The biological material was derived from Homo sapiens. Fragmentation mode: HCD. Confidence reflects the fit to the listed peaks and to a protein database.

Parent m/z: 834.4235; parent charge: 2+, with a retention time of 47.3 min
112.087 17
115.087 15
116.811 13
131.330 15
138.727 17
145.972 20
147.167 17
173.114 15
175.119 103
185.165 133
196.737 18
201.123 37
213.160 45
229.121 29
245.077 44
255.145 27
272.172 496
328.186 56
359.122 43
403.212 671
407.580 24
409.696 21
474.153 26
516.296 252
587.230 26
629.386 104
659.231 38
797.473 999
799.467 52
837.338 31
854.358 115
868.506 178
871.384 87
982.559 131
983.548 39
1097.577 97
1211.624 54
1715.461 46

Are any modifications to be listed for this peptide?
No, none to report.

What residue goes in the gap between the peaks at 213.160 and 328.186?
The residue mass of aspartate (D) is 115.027, which matches the gap of 115.026.

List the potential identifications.
VLDENDNAPALLMPR
Estimated probability: 99%

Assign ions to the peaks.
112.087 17 imm(R-NH3)
115.087 15 ?
116.811 13 ?
131.330 15 ?
138.727 17 ?
145.972 20 ?
147.167 17 ?
173.114 15 ?
175.119 103 y1
185.165 133 a2
196.737 18 ?
201.123 37 ?
213.160 45 b2
229.121 29 ?
245.077 44 int(DE)
255.145 27 y2-NH3
272.172 496 y2
328.186 56 b3
359.122 43 int(DEN)
403.212 671 y3
407.580 24 ?
409.696 21 ?
474.153 26 ?
516.296 252 y4
587.230 26 ?
629.386 104 y5
659.231 38 ?
797.473 999 y7
799.467 52 ?
837.338 31 ?
854.358 115 b8-NH3
868.506 178 y8
871.384 87 b8
982.559 131 y9
983.548 39 ?
1097.577 97 y10
1211.624 54 y11
1715.461 46 ?

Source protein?
Protocadherin alpha-3 (PCDHA3, Q9Y5H8), residues 555 to 569.

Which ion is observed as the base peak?
That peak, m/z 797.473, is y7: the last 7 residues (PALLMPR), charge 1+.

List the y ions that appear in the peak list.
y1, y2, y3, y4, y5, y7, y8, y9, y10 and y11.